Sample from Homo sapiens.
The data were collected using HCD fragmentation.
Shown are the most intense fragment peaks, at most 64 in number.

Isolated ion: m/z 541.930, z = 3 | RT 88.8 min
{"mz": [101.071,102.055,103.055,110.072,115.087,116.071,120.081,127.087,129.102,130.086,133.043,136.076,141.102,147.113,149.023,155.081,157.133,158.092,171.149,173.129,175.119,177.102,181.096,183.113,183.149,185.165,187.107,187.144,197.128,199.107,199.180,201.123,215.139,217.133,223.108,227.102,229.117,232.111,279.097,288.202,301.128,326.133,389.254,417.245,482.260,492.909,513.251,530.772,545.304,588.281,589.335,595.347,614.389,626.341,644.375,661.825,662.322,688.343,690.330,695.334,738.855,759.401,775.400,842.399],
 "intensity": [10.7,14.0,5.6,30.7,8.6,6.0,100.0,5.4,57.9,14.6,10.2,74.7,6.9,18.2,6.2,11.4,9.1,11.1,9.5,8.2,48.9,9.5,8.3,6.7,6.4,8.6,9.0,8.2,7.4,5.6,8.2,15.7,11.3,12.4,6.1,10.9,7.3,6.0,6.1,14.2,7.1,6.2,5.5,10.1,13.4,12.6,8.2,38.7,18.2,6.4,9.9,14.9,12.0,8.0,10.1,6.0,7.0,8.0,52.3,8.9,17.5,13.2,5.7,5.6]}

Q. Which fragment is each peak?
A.
| m/z | ion |
|---|---|
| 102.055 | immonium E |
| 120.081 | immonium F |
| 158.092 | y1-NH3 |
| 175.119 | y1 |
| 217.133 | a2 |
| 288.202 | y2 |
| 389.254 | y3 |
| 492.909 | y13^3+ |
| 530.772 | y9^2+ |
| 588.281 | y10^2+ |
| 589.335 | y5 |
| 661.825 | y11^2+ |
| 662.322 | y11^2+ isotope |
| 690.330 | y12^2+ |
| 738.855 | y13^2+ |
| 775.400 | y7 |

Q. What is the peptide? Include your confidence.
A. FPGFDERADAETLR (prob. 0.99)